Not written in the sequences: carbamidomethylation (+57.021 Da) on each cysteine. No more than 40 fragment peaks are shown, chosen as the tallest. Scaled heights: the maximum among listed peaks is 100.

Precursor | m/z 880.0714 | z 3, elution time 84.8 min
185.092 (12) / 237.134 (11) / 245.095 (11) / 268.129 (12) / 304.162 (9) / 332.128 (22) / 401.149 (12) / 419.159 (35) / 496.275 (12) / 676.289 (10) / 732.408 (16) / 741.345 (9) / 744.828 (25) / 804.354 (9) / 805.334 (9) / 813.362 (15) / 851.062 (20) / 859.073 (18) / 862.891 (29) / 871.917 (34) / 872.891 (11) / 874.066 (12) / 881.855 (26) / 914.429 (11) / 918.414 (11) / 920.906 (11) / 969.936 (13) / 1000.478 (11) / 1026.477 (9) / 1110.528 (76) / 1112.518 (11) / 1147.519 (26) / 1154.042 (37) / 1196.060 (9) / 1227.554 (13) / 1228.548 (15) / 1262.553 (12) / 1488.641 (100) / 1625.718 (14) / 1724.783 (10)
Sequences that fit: {"SPM[Oxidation]SPALVDVHPEDTQLEENEER": "high"}
PTMs: oxidation on M3; Elemental formula: C109H172N30O44S; Error: +2.2 ppm; Share of listed intensity explained: 78%; Bond coverage: 15 of 22; Protein's organism: Homo sapiens
Matched peaks: 185.092 = b2, 237.134 = int. VH, 245.095 = int. PM[Oxidation], 268.129 = b3-CH4SO, 304.162 = y2, 332.128 = b3, 401.149 = b4-H2O, 419.159 = b4, 496.275 = int. PALVD, 676.289 = y5, 744.828 = y12^2+, 804.354 = y13-H2O^2+, 805.334 = y6, 813.362 = y13^2+, 851.062 = y22^3+, 862.891 = y14^2+, 874.066 = prec-H2O^3+, 914.429 = b9, 918.414 = y7, 969.936 = y16^2+, 1026.477 = y17^2+, 1110.528 = y19^2+, 1147.519 = y9, 1154.042 = y20^2+, 1227.554 = y21^2+, 1262.553 = y10, 1488.641 = y12, 1625.718 = y13, 1724.783 = y14

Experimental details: Biological source: Homo sapiens. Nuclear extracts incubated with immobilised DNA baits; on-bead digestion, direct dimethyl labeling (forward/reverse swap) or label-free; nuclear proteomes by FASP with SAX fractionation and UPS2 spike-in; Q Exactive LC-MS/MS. Sample conditions: material: peripheral blood mononuclear cell nuclear extract; treatment: none (nuclear proteome); extract: nuclear extract, FASP digest; method: label-free, SAX fractionation; fraction: SAX pH 3. Precursors were fragmented using HCD.